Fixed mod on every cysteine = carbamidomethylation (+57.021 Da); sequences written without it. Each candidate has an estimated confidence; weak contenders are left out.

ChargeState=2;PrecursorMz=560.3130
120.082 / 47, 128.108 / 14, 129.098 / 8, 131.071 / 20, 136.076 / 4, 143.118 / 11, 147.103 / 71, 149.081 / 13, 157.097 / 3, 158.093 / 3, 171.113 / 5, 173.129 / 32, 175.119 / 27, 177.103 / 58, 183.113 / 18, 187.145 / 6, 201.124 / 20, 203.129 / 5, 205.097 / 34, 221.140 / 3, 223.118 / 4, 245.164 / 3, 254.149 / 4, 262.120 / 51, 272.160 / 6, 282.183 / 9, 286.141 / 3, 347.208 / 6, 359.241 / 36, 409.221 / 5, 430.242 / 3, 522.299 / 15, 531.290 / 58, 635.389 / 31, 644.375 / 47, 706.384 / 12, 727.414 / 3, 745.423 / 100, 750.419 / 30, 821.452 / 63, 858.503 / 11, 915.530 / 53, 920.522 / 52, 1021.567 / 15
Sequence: GFGLTLGN(+0.98)ALR
Conf.: high, 98%
Modifications: deamidation on N8 | Share of listed intensity explained: 55% | Cleavages seen: 7 of 10 | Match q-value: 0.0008 | Protein: DNA-directed RNA polymerase subunit alpha (rpoA, Q57CT2) | Protein positions: 36-46 | Protein's organism: Brucella abortus | Order not shown by the fragments: G1-F2, G7-N8, A9-L10
What each peak is: 120.082 = imm. F, 143.118 = int. GL-CO, 158.093 = y1-NH3, 171.113 = int. GL, 175.119 = y1, 177.103 = a2, 205.097 = b2, 254.149 = int. GLT-H2O, 262.120 = b3, 272.160 = int. GLT, 286.141 = int. LGN(+0.98), 359.241 = y3, 531.290 = y5, 644.375 = y6, 727.414 = y7-H2O, 745.423 = y7, 858.503 = y8, 915.530 = y9

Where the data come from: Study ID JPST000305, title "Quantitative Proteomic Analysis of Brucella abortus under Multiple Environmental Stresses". The material is from Brucella abortus. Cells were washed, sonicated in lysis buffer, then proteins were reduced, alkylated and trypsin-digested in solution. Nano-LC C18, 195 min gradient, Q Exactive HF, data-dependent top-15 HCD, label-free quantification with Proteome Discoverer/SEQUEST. Experimental condition: strain: 104-M; material: cells. Digest: trypsin.